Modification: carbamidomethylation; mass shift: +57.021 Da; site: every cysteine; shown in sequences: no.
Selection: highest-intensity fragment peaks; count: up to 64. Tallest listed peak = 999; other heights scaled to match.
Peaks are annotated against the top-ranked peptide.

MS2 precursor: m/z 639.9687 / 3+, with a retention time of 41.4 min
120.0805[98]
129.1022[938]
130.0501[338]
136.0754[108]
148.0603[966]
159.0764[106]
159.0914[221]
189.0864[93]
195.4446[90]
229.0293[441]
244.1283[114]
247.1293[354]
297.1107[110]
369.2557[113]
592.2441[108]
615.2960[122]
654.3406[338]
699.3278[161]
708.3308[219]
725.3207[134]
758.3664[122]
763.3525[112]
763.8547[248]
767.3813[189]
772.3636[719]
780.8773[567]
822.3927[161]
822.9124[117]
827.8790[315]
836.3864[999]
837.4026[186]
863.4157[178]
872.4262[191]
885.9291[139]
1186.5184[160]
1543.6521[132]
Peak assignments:
y1-H2O: 130.05
y1: 148.06
imm W: 159.09
b2: 244.13
y2: 247.13
b5: 615.30
b11-NH3^2: 699.33
b12-H2O^2: 763.35
b12-NH3^2: 763.85
b12^2: 772.36
b13-NH3^2: 827.88
b13^2: 836.39
b14^2: 885.93
y12-H2O: 1543.65
Best candidate: KDLEEWNQRQSEQVE, 90%
Chemical formula: C80H124N24O31
Precursor error: -1.1 ppm
Matched intensity: 51%
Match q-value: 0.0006
Protein: Clathrin light chain B (CLTB, P09497)
Location: 134-148
Taxon: Homo sapiens

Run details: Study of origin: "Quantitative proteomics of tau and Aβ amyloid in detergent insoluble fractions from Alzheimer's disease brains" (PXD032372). This sample is of Homo sapiens origin. Sample details: material: frontal cortex; clinical group: Alzheimer's disease. Cleavage enzyme: Lys-N. Precursors were fragmented using HCD; instrument: Orbitrap Eclipse.